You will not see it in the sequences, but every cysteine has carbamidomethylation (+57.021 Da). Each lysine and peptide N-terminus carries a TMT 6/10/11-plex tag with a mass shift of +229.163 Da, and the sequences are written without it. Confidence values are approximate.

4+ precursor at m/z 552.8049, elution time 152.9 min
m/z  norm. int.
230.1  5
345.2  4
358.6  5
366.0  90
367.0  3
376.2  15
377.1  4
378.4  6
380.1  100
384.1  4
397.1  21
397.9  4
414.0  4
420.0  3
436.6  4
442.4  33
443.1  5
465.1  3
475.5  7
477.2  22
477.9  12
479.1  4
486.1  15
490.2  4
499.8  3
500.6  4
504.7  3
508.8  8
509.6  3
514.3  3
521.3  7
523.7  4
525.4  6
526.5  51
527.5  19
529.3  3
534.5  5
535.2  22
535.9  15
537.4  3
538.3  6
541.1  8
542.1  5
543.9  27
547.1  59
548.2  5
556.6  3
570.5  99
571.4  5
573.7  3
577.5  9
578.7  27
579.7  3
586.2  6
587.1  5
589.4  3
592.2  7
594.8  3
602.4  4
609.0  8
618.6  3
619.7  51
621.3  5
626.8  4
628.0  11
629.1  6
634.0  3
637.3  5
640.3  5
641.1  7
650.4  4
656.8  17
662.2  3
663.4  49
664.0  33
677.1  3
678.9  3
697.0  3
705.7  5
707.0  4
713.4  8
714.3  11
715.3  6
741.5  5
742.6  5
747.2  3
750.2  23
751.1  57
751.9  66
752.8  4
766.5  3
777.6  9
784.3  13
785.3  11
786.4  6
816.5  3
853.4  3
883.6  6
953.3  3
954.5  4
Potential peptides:
1) FMEFVSVSVTHPELK (very likely)
Molecular formula: C97[13C]8H164N20[15N]2O27S | Theoretical neutral mass: 2207.2066 Da | Matched intensity: 27% | Backbone bonds with an ion: 6 of 14 | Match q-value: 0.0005 | Order not fixed by the main ion series: F1-E3, S6-V7, V9-L14
Peak assignments: 570.5 is y8 2+, 526.5 is b7-H2O 2+ or y7 2+, 619.7 is y9 2+ or b9-H2O 2+, 663.4 is y10 2+, 578.7 is b8 2+, 535.2 is b7 2+, 376.2 is y1, 784.3 is b4, 777.6 is y12-H2O 2+, 883.6 is b5, 637.3 is b3, 377.1 is y1 isotope

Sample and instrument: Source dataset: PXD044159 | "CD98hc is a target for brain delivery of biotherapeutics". The sample originates from Homo sapiens. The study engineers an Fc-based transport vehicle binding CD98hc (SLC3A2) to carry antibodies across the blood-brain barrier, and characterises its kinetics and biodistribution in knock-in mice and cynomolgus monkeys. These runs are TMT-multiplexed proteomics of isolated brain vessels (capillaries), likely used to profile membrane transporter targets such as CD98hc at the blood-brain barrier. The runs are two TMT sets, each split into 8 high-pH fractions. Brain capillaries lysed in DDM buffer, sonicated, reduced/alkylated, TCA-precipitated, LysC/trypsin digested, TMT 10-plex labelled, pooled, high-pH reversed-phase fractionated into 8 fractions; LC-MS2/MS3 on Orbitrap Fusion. The proteins underwent trypsin digestion. Spectra were recorded on Orbitrap Fusion using CID fragmentation. Expect fragment mass errors of up to 0.5 m/z.